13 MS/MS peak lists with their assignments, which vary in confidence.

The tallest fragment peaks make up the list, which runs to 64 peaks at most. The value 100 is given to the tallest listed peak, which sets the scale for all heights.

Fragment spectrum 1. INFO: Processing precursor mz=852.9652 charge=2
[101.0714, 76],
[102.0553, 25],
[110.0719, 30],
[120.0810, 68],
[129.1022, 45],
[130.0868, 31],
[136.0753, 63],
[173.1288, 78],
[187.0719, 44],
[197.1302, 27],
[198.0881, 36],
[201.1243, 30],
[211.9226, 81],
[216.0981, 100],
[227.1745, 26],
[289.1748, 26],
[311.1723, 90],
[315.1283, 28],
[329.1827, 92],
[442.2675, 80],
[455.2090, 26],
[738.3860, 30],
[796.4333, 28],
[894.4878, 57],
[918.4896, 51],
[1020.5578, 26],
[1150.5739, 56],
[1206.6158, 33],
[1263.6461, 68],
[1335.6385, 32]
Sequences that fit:
1) NTILIMTSNVGASE(me)LK (outside chance, 35%)
2) something else (favoured, 65%)
Assigned peaks:
| m/z | ion |
|---|---|
| 918.4896 | y9+ |
| 1150.5739 | y11+ |
| 1263.6461 | y12+ |
| 216.0981 | b2+ |
| 329.1827 | b3+ |
| 442.2675 | b4+ |
| 129.1022 | y1-H2O+ |
| 130.0868 | y1-NH3+ |
| 198.0881 | b2-H2O+ |
| 311.1723 | b3-H2O+ |
| 227.1745 | internal IL |

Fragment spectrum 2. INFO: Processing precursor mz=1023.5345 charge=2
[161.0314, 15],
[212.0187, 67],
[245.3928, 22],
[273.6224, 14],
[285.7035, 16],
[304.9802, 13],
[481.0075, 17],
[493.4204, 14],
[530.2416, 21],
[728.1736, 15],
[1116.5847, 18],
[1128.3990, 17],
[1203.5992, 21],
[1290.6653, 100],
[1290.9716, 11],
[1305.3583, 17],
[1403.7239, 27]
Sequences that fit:
1) LSDVDLLSSAE(me)TAALLEER (outside chance, 10%)
2) LSDVDLLSSAETAALLE(me)ER (outside chance, 10%)
3) LSDVDLLSSAETAALLEE(me)R (outside chance, 10%)
4) something else (favoured, 70%)
Assigned peaks, taking the likeliest candidate:
| m/z | ion |
|---|---|
| 1116.5847 | y10+ |
| 1203.5992 | y11+ |
| 1290.6653 | y12+ |
| 1403.7239 | y13+ |
| 530.2416 | b5+ |

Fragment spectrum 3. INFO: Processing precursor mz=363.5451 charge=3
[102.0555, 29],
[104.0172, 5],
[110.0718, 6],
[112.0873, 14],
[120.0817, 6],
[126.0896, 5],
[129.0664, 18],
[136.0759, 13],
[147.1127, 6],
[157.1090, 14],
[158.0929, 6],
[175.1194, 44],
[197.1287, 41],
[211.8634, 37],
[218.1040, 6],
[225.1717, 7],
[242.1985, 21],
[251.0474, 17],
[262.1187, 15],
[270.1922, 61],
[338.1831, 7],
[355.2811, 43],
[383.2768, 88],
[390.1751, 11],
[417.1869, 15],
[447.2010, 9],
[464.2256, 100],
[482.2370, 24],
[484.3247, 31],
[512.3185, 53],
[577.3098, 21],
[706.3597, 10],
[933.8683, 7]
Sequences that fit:
1) RLIEIGS(-h2o)YR (probable, 90%)
PTMs: dehydration on S7 | Chemical formula: C49H81N15O13 | Precursor mass error: -0.3 ppm | Species: Bacillus subtilis | Stretches of unproven order: R1-L2, G6-S7
Assigned peaks:
| m/z | ion |
|---|---|
| 175.1194 | y1+ |
| 338.1831 | y2+ |
| 464.2256 | y4+ |
| 577.3098 | y5+ |
| 706.3597 | y6+ |
| 270.1922 | b2+ |
| 383.2768 | b3+ |
| 512.3185 | b4+ |
| 157.1090 | y1-H2O+ |
| 158.0929 | y1-NH3+ |
| 390.1751 | y3-NH3+ |
| 447.2010 | y4-NH3+ |
| 242.1985 | a2+ |
| 355.2811 | a3+ |
| 484.3247 | a4+ |
| 102.0555 | imm E |
| 112.0873 | imm R-NH3 |
| 136.0759 | imm Y |

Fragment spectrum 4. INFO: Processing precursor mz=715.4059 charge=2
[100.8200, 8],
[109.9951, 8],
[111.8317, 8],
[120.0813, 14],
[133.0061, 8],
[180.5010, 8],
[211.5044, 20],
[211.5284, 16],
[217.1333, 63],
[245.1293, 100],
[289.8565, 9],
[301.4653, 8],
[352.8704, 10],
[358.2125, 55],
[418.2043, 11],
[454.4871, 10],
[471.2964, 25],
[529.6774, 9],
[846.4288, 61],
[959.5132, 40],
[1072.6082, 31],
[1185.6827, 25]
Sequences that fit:
1) PFLLISVIEGEGR (probable, 90%)
PTMs: none | Chemical formula: C66H108N16O19 | Precursor mass error: -0.3 ppm | Species: Bacillus subtilis | Stretches of unproven order: P1-F2, S6-E9, G10-R13
Assigned peaks:
| m/z | ion |
|---|---|
| 418.2043 | y4+ |
| 846.4288 | y8+ |
| 959.5132 | y9+ |
| 1072.6082 | y10+ |
| 1185.6827 | y11+ |
| 245.1293 | b2+ |
| 358.2125 | b3+ |
| 471.2964 | b4+ |
| 217.1333 | a2+ |
| 120.0813 | imm F |

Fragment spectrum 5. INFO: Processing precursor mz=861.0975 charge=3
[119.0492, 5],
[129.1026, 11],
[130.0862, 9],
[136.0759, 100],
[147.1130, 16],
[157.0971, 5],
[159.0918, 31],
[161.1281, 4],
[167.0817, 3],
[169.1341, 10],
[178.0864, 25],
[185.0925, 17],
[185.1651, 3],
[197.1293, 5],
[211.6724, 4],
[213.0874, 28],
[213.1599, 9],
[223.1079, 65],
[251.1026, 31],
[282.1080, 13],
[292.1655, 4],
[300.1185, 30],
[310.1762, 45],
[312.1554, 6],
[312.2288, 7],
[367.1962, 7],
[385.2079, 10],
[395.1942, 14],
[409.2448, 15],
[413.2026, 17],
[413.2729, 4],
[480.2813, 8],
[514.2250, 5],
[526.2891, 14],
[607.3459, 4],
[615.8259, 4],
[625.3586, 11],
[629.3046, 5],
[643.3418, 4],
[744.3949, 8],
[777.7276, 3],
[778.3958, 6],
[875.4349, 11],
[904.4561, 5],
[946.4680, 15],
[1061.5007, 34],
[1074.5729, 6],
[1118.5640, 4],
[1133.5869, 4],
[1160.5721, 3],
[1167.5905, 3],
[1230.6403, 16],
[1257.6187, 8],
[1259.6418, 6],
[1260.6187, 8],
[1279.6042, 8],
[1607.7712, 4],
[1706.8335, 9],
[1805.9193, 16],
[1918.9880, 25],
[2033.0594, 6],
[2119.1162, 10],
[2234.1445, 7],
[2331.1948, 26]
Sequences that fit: unknown

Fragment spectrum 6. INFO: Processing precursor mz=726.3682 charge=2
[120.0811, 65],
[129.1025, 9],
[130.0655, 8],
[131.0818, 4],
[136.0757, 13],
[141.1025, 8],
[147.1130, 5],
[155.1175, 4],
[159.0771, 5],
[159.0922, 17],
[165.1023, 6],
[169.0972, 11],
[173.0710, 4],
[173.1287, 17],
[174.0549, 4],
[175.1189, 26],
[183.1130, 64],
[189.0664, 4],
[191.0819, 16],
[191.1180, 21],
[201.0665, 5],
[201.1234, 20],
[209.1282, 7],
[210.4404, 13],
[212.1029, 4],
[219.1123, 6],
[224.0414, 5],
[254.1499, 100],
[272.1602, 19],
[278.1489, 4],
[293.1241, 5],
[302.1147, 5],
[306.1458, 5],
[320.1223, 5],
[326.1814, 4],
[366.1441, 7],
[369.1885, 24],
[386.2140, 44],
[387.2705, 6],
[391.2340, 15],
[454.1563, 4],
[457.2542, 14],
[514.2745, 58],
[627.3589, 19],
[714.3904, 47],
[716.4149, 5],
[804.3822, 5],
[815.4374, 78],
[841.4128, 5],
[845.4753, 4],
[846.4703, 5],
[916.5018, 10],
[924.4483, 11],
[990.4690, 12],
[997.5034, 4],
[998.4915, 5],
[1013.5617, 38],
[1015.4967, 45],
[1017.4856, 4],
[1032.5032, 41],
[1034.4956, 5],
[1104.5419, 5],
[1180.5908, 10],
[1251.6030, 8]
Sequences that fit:
1) LSAFW(diox)TSLGAPNR (probable, 90%)
PTMs: dioxidation on W5 | Chemical formula: C65H98N18O20 | Precursor mass error: +0.9 ppm | Species: Bacillus subtilis | Stretches of unproven order: L1-S2, F4-W5, P11-N12
Assigned peaks:
| m/z | ion |
|---|---|
| 175.1189 | y1+ |
| 386.2140 | y3+ |
| 457.2542 | y4+ |
| 514.2745 | y5+ |
| 627.3589 | y6+ |
| 714.3904 | y7+ |
| 815.4374 | y8+ |
| 1251.6030 | y11+ |
| 201.1234 | b2+ |
| 272.1602 | b3+ |
| 369.1885 | y3-NH3+ |
| 1015.4967 | y9-H2O+ |
| 183.1130 | b2-H2O+ |
| 254.1499 | b3-H2O+ |
| 173.1287 | a2+ |
| 131.0818 | internal SA-CO |
| 141.1025 | internal AP-CO |
| 159.0771 | internal SA |
| 169.0972 | internal AP |
| 191.1180 | internal AF-CO |
| 212.1029 | internal PN |
| 219.1123 | internal AF |
| 302.1147 | internal W(diox)T-H2O |
| 306.1458 | internal SAF |
| 320.1223 | internal W(diox)T |
| 366.1441 | internal FW(diox) |
| 120.0811 | imm F |
| 159.0922 | imm W |

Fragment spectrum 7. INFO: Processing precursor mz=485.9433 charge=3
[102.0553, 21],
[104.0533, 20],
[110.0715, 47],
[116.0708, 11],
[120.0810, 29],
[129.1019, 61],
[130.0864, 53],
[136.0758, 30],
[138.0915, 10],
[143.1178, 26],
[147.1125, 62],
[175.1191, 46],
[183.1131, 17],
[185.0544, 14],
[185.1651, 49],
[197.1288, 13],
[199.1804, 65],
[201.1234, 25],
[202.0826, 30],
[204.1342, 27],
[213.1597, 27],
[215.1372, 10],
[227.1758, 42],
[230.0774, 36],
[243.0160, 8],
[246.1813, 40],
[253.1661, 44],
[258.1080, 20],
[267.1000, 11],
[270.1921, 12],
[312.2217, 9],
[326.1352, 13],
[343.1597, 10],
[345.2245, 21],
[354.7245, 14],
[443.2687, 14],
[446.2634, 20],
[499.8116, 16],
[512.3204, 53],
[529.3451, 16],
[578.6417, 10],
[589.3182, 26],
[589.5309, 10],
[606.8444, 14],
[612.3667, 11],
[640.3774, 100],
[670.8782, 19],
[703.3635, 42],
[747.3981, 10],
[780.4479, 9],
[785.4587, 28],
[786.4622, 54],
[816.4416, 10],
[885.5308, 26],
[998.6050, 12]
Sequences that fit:
1) LRLEQLNE(me)AEVK (favoured, 80%)
2) LRLEQLNEAE(me)VK (outside chance, 5%)
Species: Bacillus subtilis
Assigned peaks, taking the likeliest candidate:
| m/z | ion |
|---|---|
| 147.1125 | y1+ |
| 246.1813 | y2+ |
| 446.2634 | y4+ |
| 589.3182 | y5+ |
| 703.3635 | y6+ |
| 816.4416 | y7+ |
| 270.1921 | b2+ |
| 512.3204 | b4+ |
| 640.3774 | b5+ |
| 129.1019 | y1-H2O+ |
| 130.0864 | y1-NH3+ |
| 253.1661 | b2-NH3+ |
| 102.0553 | imm E |

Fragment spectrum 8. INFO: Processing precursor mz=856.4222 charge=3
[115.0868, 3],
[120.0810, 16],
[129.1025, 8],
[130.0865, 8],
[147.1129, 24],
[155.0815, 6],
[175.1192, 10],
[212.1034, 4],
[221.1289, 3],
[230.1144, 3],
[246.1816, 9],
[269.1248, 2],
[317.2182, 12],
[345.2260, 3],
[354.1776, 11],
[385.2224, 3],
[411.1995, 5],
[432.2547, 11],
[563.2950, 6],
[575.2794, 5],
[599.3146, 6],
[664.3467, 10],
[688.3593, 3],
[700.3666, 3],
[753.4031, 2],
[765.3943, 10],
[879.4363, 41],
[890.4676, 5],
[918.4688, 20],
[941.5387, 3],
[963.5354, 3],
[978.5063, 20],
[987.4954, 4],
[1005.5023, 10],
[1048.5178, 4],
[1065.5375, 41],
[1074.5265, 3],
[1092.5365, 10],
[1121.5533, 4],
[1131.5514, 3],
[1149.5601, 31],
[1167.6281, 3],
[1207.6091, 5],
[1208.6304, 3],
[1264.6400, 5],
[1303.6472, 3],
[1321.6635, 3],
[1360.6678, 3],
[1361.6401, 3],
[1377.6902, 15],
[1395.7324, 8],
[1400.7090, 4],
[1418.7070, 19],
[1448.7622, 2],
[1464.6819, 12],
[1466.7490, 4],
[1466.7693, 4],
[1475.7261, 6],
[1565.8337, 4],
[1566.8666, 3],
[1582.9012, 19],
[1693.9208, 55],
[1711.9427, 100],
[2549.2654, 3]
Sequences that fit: no reliable match

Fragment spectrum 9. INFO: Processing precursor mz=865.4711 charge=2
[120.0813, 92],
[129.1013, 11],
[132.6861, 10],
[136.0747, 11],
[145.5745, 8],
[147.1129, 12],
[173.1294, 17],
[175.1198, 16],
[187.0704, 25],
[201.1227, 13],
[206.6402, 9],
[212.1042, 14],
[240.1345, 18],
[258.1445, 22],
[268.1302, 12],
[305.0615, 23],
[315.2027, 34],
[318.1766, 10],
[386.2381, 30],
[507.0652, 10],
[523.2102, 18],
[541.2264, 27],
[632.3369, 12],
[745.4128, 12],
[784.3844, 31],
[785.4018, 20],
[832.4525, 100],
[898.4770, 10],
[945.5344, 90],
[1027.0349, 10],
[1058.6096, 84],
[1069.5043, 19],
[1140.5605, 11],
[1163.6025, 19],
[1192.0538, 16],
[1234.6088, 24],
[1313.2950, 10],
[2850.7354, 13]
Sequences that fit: no confident match

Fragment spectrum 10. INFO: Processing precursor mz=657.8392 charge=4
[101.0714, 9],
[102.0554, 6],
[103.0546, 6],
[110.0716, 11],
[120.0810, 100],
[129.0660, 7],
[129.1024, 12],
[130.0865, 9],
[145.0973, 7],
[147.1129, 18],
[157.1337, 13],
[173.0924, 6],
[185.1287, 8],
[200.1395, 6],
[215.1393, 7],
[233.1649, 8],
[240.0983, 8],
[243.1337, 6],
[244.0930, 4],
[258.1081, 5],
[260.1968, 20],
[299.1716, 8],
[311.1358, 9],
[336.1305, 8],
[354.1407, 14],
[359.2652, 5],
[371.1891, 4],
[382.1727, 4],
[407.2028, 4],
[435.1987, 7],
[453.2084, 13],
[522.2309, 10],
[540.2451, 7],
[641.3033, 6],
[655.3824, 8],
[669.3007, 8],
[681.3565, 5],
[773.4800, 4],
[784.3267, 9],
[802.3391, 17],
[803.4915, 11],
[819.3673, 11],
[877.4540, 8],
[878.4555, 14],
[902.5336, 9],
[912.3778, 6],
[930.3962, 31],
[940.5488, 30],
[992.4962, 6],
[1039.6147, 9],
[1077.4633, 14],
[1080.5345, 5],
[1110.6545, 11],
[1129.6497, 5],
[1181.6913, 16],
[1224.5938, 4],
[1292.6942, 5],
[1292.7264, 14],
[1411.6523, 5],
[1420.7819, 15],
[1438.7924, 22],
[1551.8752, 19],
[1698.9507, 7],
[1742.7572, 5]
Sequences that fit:
1) ESHVSFDQFLEQAAVHSTE(me)LVLK (probable, 85%)
2) something else (outside chance, 15%)
PTMs: methylation on E19 | Chemical formula: C118H182N30O38 | Precursor mass error: +1.7 ppm | Species: Bacillus subtilis | Stretches of unproven order: E1-H3, F6-D7, S17-L20
Assigned peaks:
| m/z | ion |
|---|---|
| 147.1129 | y1+ |
| 260.1968 | y2+ |
| 359.2652 | y3+ |
| 803.4915 | y7+ |
| 940.5488 | y8+ |
| 1039.6147 | y9+ |
| 1110.6545 | y10+ |
| 1181.6913 | y11+ |
| 655.3824 | y12++ |
| 1438.7924 | y13+ |
| 1551.8752 | y14+ |
| 1698.9507 | y15+ |
| 354.1407 | b3+ |
| 453.2084 | b4+ |
| 540.2451 | b5+ |
| 802.3391 | b7+ |
| 930.3962 | b8+ |
| 1077.4633 | b9+ |
| 129.1024 | y1-H2O+ |
| 130.0865 | y1-NH3+ |
| 1292.7264 | y12-NH3+ |
| 1420.7819 | y13-H2O+ |
| 336.1305 | b3-H2O+ |
| 435.1987 | b4-H2O+ |
| 522.2309 | b5-H2O+ |
| 669.3007 | b6-H2O+ |
| 784.3267 | b7-H2O+ |
| 912.3778 | b8-H2O+ |
| 102.0554 | a1+ |
| 215.1393 | internal LE-CO |
| 240.0983 | internal EQ-H2O |
| 243.1337 | internal LE |
| 244.0930 | internal DQ |
| 258.1081 | internal EQ |
| 101.0714 | imm Q |
| 110.0716 | imm H |
| 120.0810 | imm F |

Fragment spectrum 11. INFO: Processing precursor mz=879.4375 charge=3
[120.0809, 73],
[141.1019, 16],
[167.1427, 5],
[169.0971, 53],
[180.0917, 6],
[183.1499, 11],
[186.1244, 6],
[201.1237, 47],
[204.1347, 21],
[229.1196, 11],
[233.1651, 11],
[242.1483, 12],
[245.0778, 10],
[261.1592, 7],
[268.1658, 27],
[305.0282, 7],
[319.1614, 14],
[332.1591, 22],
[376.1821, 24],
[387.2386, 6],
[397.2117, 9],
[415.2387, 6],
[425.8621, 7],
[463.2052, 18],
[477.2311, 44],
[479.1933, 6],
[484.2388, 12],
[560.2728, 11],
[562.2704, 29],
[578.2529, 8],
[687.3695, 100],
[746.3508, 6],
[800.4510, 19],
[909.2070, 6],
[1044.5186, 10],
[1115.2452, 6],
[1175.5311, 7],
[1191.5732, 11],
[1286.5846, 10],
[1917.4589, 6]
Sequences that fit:
1) DLPAYMVPAVFIQM(ox)DELPLTGN(deam)GK (favoured, 70%)
2) DLPAYM(ox)VPAVFIQMDELPLTGN(deam)GK (outside chance, 15%)
Species: Bacillus subtilis
Assigned peaks, taking the likeliest candidate:
| m/z | ion |
|---|---|
| 204.1347 | y2+ |
| 319.1614 | y3+ |
| 376.1821 | y4+ |
| 477.2311 | y5+ |
| 687.3695 | y7+ |
| 800.4510 | y8+ |
| 1044.5186 | y10+ |
| 1191.5732 | y11+ |
| 229.1196 | b2+ |
| 397.2117 | b4+ |
| 560.2728 | b5+ |
| 186.1244 | y2-H2O+ |
| 201.1237 | a2+ |
| 141.1019 | internal PA-CO |
| 169.0971 | internal PA |
| 233.1651 | internal FI-CO |
| 242.1483 | internal IQ |
| 245.0778 | internal DE |
| 261.1592 | internal FI |
| 268.1658 | internal VPA |
| 332.1591 | internal PAY |
| 463.2052 | internal PAYM |
| 484.2388 | internal PLTGN(deam) |
| 562.2704 | internal PAYMV |
| 120.0809 | imm F |

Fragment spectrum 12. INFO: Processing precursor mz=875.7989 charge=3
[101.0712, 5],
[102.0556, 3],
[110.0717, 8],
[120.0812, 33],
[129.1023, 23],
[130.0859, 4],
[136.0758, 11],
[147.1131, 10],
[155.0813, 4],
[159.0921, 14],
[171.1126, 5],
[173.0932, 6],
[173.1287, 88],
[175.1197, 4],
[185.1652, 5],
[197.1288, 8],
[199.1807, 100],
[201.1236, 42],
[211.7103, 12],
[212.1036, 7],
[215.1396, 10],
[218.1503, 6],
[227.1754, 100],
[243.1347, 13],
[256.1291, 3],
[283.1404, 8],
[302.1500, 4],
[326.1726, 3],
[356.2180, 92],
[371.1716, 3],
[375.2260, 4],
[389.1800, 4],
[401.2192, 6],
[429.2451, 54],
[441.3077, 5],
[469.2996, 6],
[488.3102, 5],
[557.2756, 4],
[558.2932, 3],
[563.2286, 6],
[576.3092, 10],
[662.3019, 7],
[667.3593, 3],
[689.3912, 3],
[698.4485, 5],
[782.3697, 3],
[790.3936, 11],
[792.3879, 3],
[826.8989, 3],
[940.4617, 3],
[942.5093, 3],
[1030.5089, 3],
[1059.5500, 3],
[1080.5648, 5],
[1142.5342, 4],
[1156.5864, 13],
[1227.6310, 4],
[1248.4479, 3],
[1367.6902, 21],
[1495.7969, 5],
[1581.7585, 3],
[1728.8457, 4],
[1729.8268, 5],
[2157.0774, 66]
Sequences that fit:
1) LIEIPGFSC[+71.0371]VKPE[+14.0157]GAFYLFPNAK (outside chance, 35%)
2) something else (favoured, 65%)
Assigned peaks:
| m/z | ion |
|---|---|
| 147.1131 | y1+ |
| 218.1503 | y2+ |
| 429.2451 | y4+ |
| 576.3092 | y5+ |
| 689.3912 | y6+ |
| 1367.6902 | y12+ |
| 1495.7969 | y13+ |
| 1030.5089 | y18++ |
| 2157.0774 | y19+ |
| 227.1754 | b2+ |
| 356.2180 | b3+ |
| 469.2996 | b4+ |
| 129.1023 | y1-H2O+ |
| 130.0859 | y1-NH3+ |
| 201.1236 | y2-NH3+ |
| 199.1807 | a2+ |
| 441.3077 | a4+ |
| 155.0813 | internal PG |
| 212.1036 | internal PN |
| 215.1396 | internal IE-CO |
| 243.1347 | internal IE |
| 283.1404 | internal PNA |
| 302.1500 | internal PGF |
| 389.1800 | internal PGFS |
| 563.2286 | internal PGFSC[+71.0371] |
| 102.0556 | imm E |
| 120.0812 | imm F |
| 136.0758 | imm Y |

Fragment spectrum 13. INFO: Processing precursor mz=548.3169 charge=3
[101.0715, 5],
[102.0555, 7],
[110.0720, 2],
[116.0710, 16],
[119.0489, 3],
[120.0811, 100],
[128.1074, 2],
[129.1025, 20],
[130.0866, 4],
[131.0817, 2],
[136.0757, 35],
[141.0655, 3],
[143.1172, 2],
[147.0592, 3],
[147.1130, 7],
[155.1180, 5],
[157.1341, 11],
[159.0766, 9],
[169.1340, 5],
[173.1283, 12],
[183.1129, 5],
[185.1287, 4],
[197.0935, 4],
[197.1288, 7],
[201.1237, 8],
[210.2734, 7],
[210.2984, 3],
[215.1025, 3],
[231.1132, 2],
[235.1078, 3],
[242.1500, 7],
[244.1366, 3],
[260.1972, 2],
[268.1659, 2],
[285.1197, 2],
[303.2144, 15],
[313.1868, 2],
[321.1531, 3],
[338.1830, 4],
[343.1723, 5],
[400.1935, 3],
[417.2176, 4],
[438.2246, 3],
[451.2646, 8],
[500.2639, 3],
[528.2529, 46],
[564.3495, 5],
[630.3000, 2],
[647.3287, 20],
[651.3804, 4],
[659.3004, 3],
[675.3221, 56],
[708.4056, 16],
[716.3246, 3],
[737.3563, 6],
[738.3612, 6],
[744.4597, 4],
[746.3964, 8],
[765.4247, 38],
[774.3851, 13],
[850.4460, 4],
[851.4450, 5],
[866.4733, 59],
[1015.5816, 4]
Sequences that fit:
1) LSEGIKN(deam)GVGNSILIK (favoured, 75%)
2) something else (outside chance, 25%)
Assigned peaks:
| m/z | ion |
|---|---|
| 147.1130 | y1+ |
| 260.1972 | y2+ |
| 744.4597 | y7+ |
| 1015.5816 | y10+ |
| 765.4247 | y15++ |
| 201.1237 | b2+ |
| 129.1025 | y1-H2O+ |
| 130.0866 | y1-NH3+ |
| 183.1129 | b2-H2O+ |
| 173.1283 | a2+ |
| 102.0555 | imm E |

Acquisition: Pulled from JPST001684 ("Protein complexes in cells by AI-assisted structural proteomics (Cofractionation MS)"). The sample was taken from Bacillus subtilis subsp. subtilis str. 168. B. subtilis 168 cells crosslinked in cell with DSSO or untreated, lysed, native size-exclusion co-fractionation, trypsin digestion, C18 cleanup; label-free LC-MS/MS on Q Exactive HF with Ultimate 3000, 90 min gradient; MaxQuant peak lists. For digestion, trypsin was used.